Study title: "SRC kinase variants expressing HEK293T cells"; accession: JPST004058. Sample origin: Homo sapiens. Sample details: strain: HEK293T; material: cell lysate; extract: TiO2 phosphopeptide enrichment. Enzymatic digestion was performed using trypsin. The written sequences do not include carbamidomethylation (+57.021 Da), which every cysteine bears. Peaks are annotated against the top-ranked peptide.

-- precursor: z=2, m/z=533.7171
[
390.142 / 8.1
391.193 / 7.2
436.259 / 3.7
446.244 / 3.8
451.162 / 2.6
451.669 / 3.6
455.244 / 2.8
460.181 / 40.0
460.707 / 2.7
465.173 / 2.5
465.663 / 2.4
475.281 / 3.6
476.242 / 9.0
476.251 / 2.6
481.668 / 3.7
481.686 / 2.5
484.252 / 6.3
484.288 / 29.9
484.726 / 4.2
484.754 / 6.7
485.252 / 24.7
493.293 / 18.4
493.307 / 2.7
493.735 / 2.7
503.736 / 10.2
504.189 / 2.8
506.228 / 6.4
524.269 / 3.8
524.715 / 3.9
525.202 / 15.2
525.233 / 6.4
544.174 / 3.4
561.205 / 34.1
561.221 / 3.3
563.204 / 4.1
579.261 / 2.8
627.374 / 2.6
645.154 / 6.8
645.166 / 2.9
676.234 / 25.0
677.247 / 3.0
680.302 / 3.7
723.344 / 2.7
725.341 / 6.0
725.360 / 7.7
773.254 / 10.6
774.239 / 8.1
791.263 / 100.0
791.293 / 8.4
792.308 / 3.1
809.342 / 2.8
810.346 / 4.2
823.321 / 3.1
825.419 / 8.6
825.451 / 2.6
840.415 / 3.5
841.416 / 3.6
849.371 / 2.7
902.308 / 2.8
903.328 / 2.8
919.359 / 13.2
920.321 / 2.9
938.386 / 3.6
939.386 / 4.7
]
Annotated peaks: 390.142 = y2, 391.193 = b3, 451.669 = y7-NH3++, 460.181 = y7++, 484.726 = prec-H3PO4++, 504.189 = y3, 506.228 = b4, 524.715 = prec-H2O++, 525.202 = prec-NH3++, 544.174 = y4-NH3, 561.205 = y4, 676.234 = y5, 773.254 = y6-H2O, 774.239 = y6-NH3, 791.263 = y6, 902.308 = b7-H2O, 919.359 = y7, 920.321 = b7
Peptide: FKDDGNY(+79.97)K (confidence 99%)
Error: +2.6 ppm
Cleavages seen: 7 of 7
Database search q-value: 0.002
From protein: Green fluorescent protein (GFP, P42212)
Organism: Aequorea victoria
Measured neutral mass: 1065.420 Da
Peptide ends: one end was not made by the enzyme
Order not fixed by the main ion series: none